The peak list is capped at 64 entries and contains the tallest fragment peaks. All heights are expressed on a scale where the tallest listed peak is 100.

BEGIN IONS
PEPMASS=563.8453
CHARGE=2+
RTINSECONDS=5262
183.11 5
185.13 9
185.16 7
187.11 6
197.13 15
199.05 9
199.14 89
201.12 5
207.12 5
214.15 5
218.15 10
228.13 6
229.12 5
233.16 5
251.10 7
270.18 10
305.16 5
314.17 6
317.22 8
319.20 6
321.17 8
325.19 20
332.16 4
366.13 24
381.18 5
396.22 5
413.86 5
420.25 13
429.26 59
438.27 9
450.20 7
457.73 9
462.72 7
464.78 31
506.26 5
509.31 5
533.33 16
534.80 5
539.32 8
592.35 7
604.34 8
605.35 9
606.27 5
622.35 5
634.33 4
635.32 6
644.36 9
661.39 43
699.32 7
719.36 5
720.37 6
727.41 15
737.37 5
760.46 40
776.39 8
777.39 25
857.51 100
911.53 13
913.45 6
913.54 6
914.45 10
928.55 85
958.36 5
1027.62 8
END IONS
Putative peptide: VVAPVQLTTAK, probability 99%
Modified residues: none
Formula: C51H91N13O15
Theoretical neutral mass: 1125.6758 Da
Mass error: +0.3 ppm
Intensity explained: 64%
Cleavages seen: 9 of 10
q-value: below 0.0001
Species: Chlorobaculum tepidum
Measured neutral mass: 1125.676 Da
Marked peaks: 857.51 -> y8; 199.14 -> b2; 928.55 -> y9; 429.26 -> y8^2+; 661.39 -> y6; 760.46 -> y7; 464.78 -> y9^2+; 325.19 -> internal-PVQ; 533.33 -> y5; 197.13 -> internal-PV; 420.25 -> y4; 270.18 -> b3; 218.15 -> y2; 438.27 -> internal-PVQL; 644.36 -> y6-NH3; 1027.62 -> y10; 539.32 -> internal-PVQLT; 319.20 -> y3; 228.13 -> internal-VQ; 396.22 -> internal-APVQ; 201.12 -> y2-NH3

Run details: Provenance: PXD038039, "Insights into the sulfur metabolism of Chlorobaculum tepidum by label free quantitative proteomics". Sample origin: Chlorobaculum tepidum TLS. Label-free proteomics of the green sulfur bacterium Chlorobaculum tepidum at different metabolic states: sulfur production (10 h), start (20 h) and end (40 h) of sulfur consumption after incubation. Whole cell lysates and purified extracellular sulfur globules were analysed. Lysis in S-TRAP buffer, TCEP/IAA, S-TRAP digestion, C18 desalting; nanoLC (C18, 45 min gradient for globules, 180 min for cells) on Orbitrap Fusion Lumos, DDA, HCD. Conditions of this sample: material: whole cell lysate; time: 40 hours post incubation. The peptides result from digestion with trypsin. Spectra were acquired by HCD fragmentation.